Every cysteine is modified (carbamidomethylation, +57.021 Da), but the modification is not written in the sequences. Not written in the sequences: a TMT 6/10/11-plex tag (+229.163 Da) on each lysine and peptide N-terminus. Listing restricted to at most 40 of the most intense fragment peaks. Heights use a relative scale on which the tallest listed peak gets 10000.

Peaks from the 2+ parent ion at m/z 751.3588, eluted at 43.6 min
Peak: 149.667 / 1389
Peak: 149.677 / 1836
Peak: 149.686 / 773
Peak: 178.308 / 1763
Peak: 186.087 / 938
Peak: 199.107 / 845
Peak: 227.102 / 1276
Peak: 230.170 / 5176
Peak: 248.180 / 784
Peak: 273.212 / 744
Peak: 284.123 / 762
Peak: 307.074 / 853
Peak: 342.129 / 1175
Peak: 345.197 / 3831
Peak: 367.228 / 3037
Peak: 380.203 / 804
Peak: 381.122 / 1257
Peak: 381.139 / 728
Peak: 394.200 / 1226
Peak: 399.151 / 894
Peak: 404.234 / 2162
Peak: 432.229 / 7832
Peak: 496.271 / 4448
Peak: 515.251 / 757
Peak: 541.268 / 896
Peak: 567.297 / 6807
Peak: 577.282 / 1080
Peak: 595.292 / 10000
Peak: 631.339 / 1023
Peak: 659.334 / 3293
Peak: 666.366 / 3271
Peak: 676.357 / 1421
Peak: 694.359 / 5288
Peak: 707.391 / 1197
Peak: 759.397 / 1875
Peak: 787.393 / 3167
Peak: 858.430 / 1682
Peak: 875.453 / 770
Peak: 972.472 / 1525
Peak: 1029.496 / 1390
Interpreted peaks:
m/z 230.170: whole tag
m/z 284.123: internal GPE
m/z 342.129: internal PED
m/z 367.228: b1
m/z 399.151: internal GPED
m/z 496.271: b2
m/z 515.251: b7²⁺
m/z 631.339: a3
m/z 659.334: b3
m/z 759.397: a4
m/z 787.393: b4
m/z 858.430: b5
m/z 972.472: b6
m/z 1029.496: b7
Candidate: HEYQANGPEDL
Match confidence: 0.99
Modifications: only the fixed ones; Theoretical neutral mass: 1500.7048 Da; Matched intensity: 34%; Cleavages seen: 7 of 10; Precursor neutral mass: 1500.703 Da; Termini: one end was not made by the enzyme; Residues the ladder does not order: P8-L11

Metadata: The biological material was derived from Mus musculus. Gnotobiotic mice were colonized with a bacterial consortium, a fungal consortium, both, or kept germ-free to study how gut fungi change the host proteome. Jejunal tissue was analysed with TMT 6-plex labelling, with several samples mixed in each run. The sample: material: jejunal tissue. Cleavage enzyme: trypsin. The fragmentation method was HCD, and the measurements were made on Orbitrap Fusion Lumos.